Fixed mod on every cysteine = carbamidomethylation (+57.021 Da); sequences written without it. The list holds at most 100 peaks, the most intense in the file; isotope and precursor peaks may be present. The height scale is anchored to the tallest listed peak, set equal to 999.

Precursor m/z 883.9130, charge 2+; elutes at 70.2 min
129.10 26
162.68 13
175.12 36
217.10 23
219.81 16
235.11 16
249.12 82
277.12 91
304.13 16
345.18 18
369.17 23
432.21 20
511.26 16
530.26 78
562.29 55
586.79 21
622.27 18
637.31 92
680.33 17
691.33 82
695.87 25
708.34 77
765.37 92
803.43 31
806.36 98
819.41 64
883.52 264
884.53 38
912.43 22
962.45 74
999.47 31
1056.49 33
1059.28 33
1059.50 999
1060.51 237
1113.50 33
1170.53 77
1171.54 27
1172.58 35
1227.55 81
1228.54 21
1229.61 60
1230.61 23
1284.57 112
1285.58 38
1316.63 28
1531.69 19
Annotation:
y1: 175.12
a2: 249.12
b2: 277.12
int. SSGL: 345.18
int. PGVD: 369.17
y10++: 530.26
y5: 562.29
y11++: 586.79
y6: 691.33
y7: 806.36
y9: 962.45
y10: 1059.50
y10 isotope: 1060.51
y11: 1172.58
y12: 1229.61
y12 isotope: 1230.61
y13: 1316.63
Interpretation: FESSSGLPGVDETGQTR
Probability: 99%
Close rivals: n/a
Calculated monoisotopic mass: 1765.8119 Da
Precursor mass error: -0.2 ppm
Explained intensity: 59%
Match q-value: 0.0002
Species: Mus musculus
Neutral mass: 1765.811 Da
Order taken from the database: F1-E2, G9-V10, T13-T16

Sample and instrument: The sample originates from Mus musculus. Recorded for this sample: strain: Pkd1 flox/flox; Pax8rtTA; TetOCre; material: primary kidney cell culture; extract: anti-Anks3 immunoprecipitate, 75 kDa gel band. Digest: trypsin. Instrument: Q Exactive Plus.